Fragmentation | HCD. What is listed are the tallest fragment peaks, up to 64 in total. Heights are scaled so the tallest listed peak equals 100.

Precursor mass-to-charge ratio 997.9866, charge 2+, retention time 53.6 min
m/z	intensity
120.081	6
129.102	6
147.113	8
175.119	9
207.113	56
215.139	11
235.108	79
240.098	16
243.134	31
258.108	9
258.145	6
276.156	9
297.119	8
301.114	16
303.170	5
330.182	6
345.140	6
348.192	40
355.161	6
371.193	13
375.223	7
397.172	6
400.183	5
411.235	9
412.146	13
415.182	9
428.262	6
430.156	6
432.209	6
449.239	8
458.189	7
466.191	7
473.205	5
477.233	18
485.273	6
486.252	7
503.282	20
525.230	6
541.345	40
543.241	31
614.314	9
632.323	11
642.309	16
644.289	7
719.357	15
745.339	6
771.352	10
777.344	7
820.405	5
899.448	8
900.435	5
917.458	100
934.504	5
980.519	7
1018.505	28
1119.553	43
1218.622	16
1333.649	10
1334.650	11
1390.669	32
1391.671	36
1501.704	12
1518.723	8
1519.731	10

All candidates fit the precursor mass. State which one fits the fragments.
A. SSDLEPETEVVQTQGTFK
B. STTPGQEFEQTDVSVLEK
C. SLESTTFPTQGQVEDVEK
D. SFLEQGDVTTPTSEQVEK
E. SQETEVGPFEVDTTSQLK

D, i.e. SFLEQGDVTTPTSEQVEK. Ion types: b and y; matched: 1 for A, 2 for B, 3 for C, 18 for D and 2 for E.

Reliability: 99%
Fragment assignments: 147.113: y1 | 276.156: y2 | 375.223: y3 | 503.282: y4 | 632.323: y5 | 719.357: y6 | 820.405: y7 | 917.458: y8 | 1018.505: y9 | 1119.553: y10 | 1218.622: y11 | 1333.649: y12 | 1390.669: y13 | 1518.723: y14 | 235.108: b2 | 348.192: b3 | 477.233: b4 | 777.344: b7 | 129.102: y1-H2O | 258.145: y2-H2O | 485.273: y4-H2O | 486.252: y4-NH3 | 614.314: y5-H2O | 899.448: y8-H2O | 900.435: y8-NH3 | 1501.704: y14-NH3 | 330.182: b3-H2O | 207.113: a2 | 449.239: a4 | 215.139: int(LE-CO) | 240.098: int(EQ-H2O) | 243.134: int(LE) | 258.108: int(EQ) | 301.114: int(QGD) | 345.140: int(SEQ) | 371.193: int(LEQ) | 400.183: int(QGDV) | 415.182: int(PTSE) | 430.156: int(EQGD) | 543.241: int(PTSEQ) | 642.309: int(PTSEQV) | 120.081: immonium F | 1334.650: y12 13C | 1391.671: y13 13C | 1519.731: y14 13C